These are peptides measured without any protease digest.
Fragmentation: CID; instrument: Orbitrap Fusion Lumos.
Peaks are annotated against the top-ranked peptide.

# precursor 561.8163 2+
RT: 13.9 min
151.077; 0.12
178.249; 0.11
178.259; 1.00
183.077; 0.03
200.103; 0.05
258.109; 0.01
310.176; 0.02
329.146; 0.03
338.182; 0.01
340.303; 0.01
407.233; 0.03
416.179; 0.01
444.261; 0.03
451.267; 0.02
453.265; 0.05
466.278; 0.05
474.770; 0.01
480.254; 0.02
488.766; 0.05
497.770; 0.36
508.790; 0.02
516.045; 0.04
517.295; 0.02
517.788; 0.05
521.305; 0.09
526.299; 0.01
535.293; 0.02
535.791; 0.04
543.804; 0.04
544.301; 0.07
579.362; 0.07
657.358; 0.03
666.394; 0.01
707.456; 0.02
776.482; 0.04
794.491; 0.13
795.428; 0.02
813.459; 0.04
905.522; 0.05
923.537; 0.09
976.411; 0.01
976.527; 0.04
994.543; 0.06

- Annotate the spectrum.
  183.077 b(2)-17; 200.103 b(2); 310.176 y(2); 329.146 b(3); 407.233 b(7)^2; 416.179 b(4); 453.265 y(7)-18^2; 466.278 y(3); 480.254 b(8)-17^2; 488.766 b(8)^2; 517.295 y(8)-18^2; 517.788 y(8)-17^2; 526.299 y(8)^2; 579.362 y(4); 657.358 b(6); 707.456 y(5); 776.482 y(6)-18; 794.491 y(6); 813.459 b(7); 905.522 y(7)-18; 923.537 y(7); 976.527 b(8)

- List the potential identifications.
  AQESKIRYK (very strong, 99%)

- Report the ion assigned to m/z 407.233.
  Assignment for m/z 407.233: b(7)^2, i.e. the first 7 residues (AQESKIR), charge 2+.

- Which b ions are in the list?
  b2, b3, b4, b6, b7 and b8.